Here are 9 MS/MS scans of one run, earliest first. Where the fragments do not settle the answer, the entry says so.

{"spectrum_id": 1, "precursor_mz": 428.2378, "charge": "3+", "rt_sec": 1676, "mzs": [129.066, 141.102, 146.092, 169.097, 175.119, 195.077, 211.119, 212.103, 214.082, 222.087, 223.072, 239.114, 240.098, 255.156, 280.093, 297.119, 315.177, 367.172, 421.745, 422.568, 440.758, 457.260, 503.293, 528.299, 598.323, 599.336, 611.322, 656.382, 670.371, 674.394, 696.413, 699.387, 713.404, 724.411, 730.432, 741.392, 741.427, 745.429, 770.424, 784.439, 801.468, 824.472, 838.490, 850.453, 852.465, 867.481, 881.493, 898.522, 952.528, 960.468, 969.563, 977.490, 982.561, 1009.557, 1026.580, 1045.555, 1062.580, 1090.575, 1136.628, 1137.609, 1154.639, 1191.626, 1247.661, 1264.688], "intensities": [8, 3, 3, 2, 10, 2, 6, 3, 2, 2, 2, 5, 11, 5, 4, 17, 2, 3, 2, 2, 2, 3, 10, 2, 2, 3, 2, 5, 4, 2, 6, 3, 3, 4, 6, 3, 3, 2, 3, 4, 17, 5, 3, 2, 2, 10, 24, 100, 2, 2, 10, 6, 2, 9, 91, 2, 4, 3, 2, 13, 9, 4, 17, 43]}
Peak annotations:
175.119,y1
503.293,y5
730.432,y7
801.468,y8
898.522,y9
969.563,y10
1026.580,y11
1154.639,y12
656.382,y6-NH3
713.404,y7-NH3
784.439,y8-NH3
881.493,y9-NH3
440.758,y9-H2O++
952.528,y10-NH3
1009.557,y11-NH3
1136.628,y12-H2O
1137.609,y12-NH3
239.114,b2-H2O
240.098,b2-NH3
297.119,b3-NH3
367.172,b4-H2O
977.490,b11-H2O
1090.575,b12-H2O
129.066,internal GA
141.102,internal AP-CO
169.097,internal AP
Proposed peptides:
1. QQGAPAGR[Methyl]GTGLR (confidence 0.90)
Explained intensity: 69% | Observed mass: 1281.692 Da | Stretches of unproven order: G7-R8, G9-L12

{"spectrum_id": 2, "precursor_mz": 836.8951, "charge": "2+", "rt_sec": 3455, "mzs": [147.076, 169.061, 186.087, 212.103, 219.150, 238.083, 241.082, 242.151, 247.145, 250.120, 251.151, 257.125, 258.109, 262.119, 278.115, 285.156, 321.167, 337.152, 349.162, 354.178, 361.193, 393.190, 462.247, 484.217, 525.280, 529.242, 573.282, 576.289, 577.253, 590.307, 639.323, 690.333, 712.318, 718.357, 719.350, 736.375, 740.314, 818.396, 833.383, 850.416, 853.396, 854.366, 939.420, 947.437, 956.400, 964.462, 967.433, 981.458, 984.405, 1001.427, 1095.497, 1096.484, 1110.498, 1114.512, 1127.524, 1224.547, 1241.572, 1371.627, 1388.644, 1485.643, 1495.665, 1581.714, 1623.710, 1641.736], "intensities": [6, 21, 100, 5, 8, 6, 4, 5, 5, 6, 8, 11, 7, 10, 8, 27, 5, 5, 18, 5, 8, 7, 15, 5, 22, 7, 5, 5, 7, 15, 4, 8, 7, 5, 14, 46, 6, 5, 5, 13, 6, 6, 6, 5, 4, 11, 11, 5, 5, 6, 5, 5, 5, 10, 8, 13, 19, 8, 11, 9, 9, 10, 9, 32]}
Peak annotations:
147.076,y1
525.280,y4
639.323,y5
736.375,y6
850.416,y7
964.462,y8
1127.524,y9
1241.572,y10
1388.644,y11
186.087,b2
285.156,b3
257.125,y2-H2O
258.109,y2-NH3
719.350,y6-NH3
947.437,y8-NH3
1110.498,y9-NH3
1224.547,y10-NH3
169.061,b2-NH3
529.242,b5-NH3
212.103,internal NP
219.150,internal VF-CO
242.151,internal LQ
247.145,internal VF
250.120,internal NY-CO
251.151,internal HL
262.119,internal FN
278.115,internal NY
349.162,internal PNH
462.247,internal PNHL
590.307,internal PNHLQ
Proposed peptides:
1. GQVFNYNNPNHLQQ (confidence 0.99)
Explained intensity: 65% | From protein: Hemocyanin/hexamerin middle domain-containing protein (g.40478, A0A1B6FQ89) | Observed mass: 1671.776 Da | Stretches of unproven order: G1-Q2, H11-Q13

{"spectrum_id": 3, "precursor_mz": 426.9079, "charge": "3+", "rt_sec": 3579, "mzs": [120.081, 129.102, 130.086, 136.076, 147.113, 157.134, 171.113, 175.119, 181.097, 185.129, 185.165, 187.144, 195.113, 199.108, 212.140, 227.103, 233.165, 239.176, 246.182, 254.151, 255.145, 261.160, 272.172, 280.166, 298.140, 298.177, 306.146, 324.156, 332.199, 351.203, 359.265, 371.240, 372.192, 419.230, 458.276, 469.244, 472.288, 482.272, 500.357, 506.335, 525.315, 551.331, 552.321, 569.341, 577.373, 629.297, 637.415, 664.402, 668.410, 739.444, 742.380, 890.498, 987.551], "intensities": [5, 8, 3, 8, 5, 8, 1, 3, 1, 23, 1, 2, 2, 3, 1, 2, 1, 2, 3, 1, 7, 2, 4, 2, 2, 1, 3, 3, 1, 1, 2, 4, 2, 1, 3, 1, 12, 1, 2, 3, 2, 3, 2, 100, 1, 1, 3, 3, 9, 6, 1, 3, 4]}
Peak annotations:
147.113,y1
246.182,y2
359.265,y3
506.335,y4
577.373,y5
664.402,y6
890.498,y8
987.551,y9
195.113,b3++
129.102,y1-H2O
130.086,y1-NH3
372.192,b3-NH3
469.244,b4-NH3
120.081,imm(F)
136.076,imm(Y)
Proposed peptides:
1. YKPPESAFLVK (confidence 0.99)
Explained intensity: 19% | Observed mass: 1277.702 Da | Stretches of unproven order: Y1-K2, P4-E5

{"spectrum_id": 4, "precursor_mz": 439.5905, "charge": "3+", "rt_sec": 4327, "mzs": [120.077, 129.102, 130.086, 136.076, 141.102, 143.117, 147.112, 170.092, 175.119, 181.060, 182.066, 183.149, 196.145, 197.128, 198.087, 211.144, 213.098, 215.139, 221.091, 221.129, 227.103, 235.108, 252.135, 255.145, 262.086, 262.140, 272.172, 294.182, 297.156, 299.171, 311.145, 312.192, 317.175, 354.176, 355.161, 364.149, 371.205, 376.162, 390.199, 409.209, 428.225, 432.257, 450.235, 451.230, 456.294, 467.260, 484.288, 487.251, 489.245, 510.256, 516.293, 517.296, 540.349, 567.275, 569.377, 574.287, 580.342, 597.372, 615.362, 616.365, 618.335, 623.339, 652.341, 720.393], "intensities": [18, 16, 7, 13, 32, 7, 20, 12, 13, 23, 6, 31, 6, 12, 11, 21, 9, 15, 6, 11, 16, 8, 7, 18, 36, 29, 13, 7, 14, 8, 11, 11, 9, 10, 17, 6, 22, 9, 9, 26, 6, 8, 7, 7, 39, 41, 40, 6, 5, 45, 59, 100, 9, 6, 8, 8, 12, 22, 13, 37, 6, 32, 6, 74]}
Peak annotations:
147.112,y1
262.140,y2
409.209,y3
510.256,y4
623.339,y5
720.393,y6
371.205,b3
484.288,b4
597.372,b5
129.102,y1-H2O
130.086,y1-NH3
297.156,b2-NH3
354.176,b3-NH3
467.260,b4-NH3
580.342,b5-NH3
456.294,a4
569.377,a5
294.182,internal PLT-H2O
299.171,internal QGL
312.192,internal PLT
364.149,internal TFD
574.287,internal PLTFD
Proposed peptides:
1. [Carbamidomethyl]-KQGLLPLTFDK (confidence 0.40)
2. K[Carbamidomethyl]QGLLPLTFDK (confidence 0.30)
3. other (confidence 0.30)
Localization is not certain.
Observed mass: 1315.750 Da

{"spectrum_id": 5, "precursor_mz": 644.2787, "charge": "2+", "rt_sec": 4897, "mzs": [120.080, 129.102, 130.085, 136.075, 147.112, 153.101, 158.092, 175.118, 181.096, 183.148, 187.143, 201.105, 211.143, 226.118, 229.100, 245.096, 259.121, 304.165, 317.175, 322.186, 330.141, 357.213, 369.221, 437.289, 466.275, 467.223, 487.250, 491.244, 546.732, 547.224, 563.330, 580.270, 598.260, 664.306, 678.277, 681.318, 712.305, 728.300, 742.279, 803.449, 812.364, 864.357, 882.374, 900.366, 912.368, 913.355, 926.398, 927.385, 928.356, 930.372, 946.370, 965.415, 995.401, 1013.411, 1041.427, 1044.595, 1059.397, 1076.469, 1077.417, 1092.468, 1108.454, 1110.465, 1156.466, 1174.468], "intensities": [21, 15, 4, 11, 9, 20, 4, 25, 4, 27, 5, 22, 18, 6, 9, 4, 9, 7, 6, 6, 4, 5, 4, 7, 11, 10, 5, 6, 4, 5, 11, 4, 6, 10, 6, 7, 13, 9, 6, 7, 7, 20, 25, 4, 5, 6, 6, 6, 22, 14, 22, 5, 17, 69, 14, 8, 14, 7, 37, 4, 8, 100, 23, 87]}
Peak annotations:
175.118,y1
304.165,y2
467.223,y3
598.260,y4
712.305,y5
930.372,y6
1077.417,y7
1174.468,y8
211.143,b2
158.092,y1-NH3
912.368,y6-H2O
913.355,y6-NH3
1013.411,y7-CH4SO
1059.397,y7-H2O
1110.465,y8-CH4SO
1156.466,y8-H2O
183.148,a2
136.075,imm(Y)
Proposed peptides:
1. LPM[Oxidation]W[Dioxidation]NMYER (confidence 0.85)
2. other (confidence 0.15)
Explained intensity: 53% | From protein: Cytosol aminopeptidase (g.22067, A0A1B6F8M8) | Observed mass: 1286.543 Da | Stretches of unproven order: none

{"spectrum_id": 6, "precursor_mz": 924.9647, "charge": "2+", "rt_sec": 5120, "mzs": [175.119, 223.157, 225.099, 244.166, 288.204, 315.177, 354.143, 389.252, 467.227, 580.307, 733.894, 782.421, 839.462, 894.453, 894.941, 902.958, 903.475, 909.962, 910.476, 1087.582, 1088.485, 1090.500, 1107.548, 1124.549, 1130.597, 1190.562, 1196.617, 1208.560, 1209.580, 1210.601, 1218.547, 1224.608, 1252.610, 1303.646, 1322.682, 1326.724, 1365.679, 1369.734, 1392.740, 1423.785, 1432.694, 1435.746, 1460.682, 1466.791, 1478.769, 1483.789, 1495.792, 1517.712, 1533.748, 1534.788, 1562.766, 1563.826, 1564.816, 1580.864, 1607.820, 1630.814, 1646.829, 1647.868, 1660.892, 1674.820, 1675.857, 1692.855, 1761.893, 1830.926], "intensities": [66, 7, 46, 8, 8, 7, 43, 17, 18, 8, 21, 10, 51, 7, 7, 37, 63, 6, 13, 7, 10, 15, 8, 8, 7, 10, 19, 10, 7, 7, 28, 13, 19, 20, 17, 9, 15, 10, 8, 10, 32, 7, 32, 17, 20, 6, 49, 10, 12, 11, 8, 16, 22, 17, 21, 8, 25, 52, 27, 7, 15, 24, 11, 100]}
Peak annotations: -
Proposed peptides: unknown
Observed mass: 1847.915 Da

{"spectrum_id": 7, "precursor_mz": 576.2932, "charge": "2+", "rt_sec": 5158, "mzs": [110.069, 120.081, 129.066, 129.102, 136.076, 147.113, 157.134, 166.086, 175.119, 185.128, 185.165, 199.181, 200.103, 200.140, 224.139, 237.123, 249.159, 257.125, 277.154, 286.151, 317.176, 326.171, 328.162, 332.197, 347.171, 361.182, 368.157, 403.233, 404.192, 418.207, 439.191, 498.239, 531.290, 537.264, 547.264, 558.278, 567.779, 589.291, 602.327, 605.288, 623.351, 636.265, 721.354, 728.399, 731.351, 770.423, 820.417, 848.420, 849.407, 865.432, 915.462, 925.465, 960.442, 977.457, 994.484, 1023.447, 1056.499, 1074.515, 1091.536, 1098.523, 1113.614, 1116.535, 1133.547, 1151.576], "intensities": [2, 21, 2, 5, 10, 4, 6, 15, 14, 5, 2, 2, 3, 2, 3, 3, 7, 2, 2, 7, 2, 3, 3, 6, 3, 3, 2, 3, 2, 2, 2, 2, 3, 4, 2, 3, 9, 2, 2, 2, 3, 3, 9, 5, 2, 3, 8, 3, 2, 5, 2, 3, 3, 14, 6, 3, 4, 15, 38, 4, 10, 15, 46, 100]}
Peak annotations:
166.086,y1
237.123,y2
185.128,b2
332.197,b3
403.233,b4
531.290,b5
602.327,b6
915.462,b9
404.192,y4-H2O
157.134,a2
567.779,prec-NH3++
1151.576,prec
120.081,imm(F)
Proposed peptides:
1. ALFAQAQQGAF (confidence 0.80)
2. other (confidence 0.20)
Observed mass: 1150.572 Da

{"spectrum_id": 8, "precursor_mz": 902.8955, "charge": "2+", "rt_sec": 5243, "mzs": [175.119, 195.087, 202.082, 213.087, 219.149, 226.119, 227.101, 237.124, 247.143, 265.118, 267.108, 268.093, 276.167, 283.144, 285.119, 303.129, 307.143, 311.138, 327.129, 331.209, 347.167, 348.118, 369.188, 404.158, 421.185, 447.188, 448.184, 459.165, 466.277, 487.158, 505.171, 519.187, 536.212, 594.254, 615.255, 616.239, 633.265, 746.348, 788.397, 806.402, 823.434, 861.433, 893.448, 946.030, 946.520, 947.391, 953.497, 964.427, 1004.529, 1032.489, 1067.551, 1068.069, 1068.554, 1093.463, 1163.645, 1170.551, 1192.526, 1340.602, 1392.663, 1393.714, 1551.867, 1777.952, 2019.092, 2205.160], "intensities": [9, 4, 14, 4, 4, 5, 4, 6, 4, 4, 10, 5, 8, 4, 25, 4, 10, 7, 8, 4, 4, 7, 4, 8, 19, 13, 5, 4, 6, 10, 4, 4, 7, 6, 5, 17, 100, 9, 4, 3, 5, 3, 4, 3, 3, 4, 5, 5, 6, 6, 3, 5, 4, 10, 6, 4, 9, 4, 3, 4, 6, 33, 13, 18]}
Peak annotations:
307.143,y2
421.185,y3
536.212,y4
633.265,y5
746.348,y6
1093.463,y8
1192.526,y9
202.082,b2
303.129,b3
404.158,y3-NH3
519.187,y4-NH3
615.255,y5-H2O
616.239,y5-NH3
947.391,y7-NH3
285.119,b3-H2O
448.184,b4-H2O
213.087,internal PD
219.149,internal FV-CO
237.124,internal TY-CO
247.143,internal FV
265.118,internal TY
283.144,internal YF-CO
311.138,internal YF
327.129,internal PDN
348.118,internal EW[Dioxidation]
447.188,internal VEW[Dioxidation]
487.158,internal PDNC[Carbamidomethyl]
594.254,internal FVEW[Dioxidation]
Proposed peptides:
1. NSTYFVEW[Dioxidation]IPDNC[Carbamidomethyl]K (confidence 0.90)
Explained intensity: 59% | From protein: Tubulin beta chain (g.28965, A0A1B6FQ04) | Observed mass: 1803.776 Da | Stretches of unproven order: N1-S2, Y4-F5, E7-W8, C13-K14

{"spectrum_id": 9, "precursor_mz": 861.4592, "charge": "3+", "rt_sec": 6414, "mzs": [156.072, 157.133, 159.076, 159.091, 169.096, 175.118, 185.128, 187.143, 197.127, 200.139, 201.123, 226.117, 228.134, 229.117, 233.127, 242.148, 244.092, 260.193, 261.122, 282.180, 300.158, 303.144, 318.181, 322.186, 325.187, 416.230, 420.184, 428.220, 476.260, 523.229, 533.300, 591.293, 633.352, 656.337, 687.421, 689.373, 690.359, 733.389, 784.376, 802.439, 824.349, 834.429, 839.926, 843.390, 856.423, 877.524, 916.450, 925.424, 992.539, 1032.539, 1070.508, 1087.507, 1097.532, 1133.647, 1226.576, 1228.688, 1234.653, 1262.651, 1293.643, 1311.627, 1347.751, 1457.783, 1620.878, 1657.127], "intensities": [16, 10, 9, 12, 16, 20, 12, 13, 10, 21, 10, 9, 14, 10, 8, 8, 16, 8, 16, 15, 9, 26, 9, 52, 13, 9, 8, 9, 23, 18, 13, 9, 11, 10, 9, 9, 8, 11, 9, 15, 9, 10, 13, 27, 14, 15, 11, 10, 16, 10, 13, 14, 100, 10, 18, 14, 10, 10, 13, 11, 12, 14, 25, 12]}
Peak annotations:
260.193,y2
187.143,y3++
687.421,y5
1228.688,y9
1457.783,y11
1620.878,y12
159.076,b2
420.184,b4
1226.576,b12
802.439,y12-NH3++
159.091,imm(W)
Proposed peptides:
1. TGFNLTASGIYTQNEK[Carbamidomethyl]LWQLLK (confidence 0.30)
2. TGFNLTASGIYTQNE[Carbamidomethyl]KLWQLLK (confidence 0.05)
3. other (confidence 0.65)
Localization is not certain.
Observed mass: 2581.356 Da

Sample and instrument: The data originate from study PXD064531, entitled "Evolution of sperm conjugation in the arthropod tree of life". Sample details: organism: Cuerna striata; material: spermatostyles (pooled from several males); extract: SDS-PAGE gel slice, in-gel tryptic digest; fraction: gel slice 2. Proteins were cut into peptides with trypsin. Run on Orbitrap Fusion Lumos.